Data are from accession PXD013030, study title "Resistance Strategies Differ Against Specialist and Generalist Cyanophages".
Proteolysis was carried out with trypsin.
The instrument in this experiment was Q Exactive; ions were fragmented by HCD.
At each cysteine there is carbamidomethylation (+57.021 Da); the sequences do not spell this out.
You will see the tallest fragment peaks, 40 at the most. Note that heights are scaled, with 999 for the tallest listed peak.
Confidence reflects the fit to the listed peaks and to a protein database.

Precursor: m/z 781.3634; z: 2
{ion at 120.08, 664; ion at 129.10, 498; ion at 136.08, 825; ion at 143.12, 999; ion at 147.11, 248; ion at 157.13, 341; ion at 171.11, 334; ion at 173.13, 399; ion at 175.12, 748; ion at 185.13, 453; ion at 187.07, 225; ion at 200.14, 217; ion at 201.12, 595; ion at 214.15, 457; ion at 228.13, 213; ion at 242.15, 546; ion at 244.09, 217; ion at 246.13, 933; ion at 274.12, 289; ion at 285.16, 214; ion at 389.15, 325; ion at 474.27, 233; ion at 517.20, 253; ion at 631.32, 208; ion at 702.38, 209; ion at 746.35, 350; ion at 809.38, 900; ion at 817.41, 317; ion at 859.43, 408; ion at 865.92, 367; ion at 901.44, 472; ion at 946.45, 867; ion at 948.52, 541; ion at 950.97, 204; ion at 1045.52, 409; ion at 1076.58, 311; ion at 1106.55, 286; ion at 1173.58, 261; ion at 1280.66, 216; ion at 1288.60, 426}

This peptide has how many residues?
The peptide is 13 residues long.

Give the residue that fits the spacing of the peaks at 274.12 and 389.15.
Gap of 115.03 observed, consistent with residue mass 115.03 for aspartate (D).

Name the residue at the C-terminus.
R (arginine).

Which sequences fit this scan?
CLDQVEDLDALDR
ID confidence: very high, 99%

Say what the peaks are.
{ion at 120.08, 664 n/a; ion at 129.10, 498 n/a; ion at 136.08, 825 n/a; ion at 143.12, 999 n/a; ion at 147.11, 248 n/a; ion at 157.13, 341 n/a; ion at 171.11, 334 n/a; ion at 173.13, 399 n/a; ion at 175.12, 748 y1+; ion at 185.13, 453 n/a; ion at 187.07, 225 n/a; ion at 200.14, 217 n/a; ion at 201.12, 595 n/a; ion at 214.15, 457 n/a; ion at 228.13, 213 n/a; ion at 242.15, 546 n/a; ion at 244.09, 217 n/a; ion at 246.13, 933 a2+; ion at 274.12, 289 b2+; ion at 285.16, 214 n/a; ion at 389.15, 325 b3+; ion at 474.27, 233 y4+; ion at 517.20, 253 b4+; ion at 631.32, 208 n/a; ion at 702.38, 209 y6+; ion at 746.35, 350 n/a; ion at 809.38, 900 n/a; ion at 817.41, 317 y7+; ion at 859.43, 408 n/a; ion at 865.92, 367 n/a; ion at 901.44, 472 n/a; ion at 946.45, 867 y8+; ion at 948.52, 541 n/a; ion at 950.97, 204 n/a; ion at 1045.52, 409 y9+; ion at 1076.58, 311 n/a; ion at 1106.55, 286 n/a; ion at 1173.58, 261 y10+; ion at 1280.66, 216 n/a; ion at 1288.60, 426 y11+}

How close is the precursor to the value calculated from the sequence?
theoretical_mz=781.3618; error=+2.1 ppm.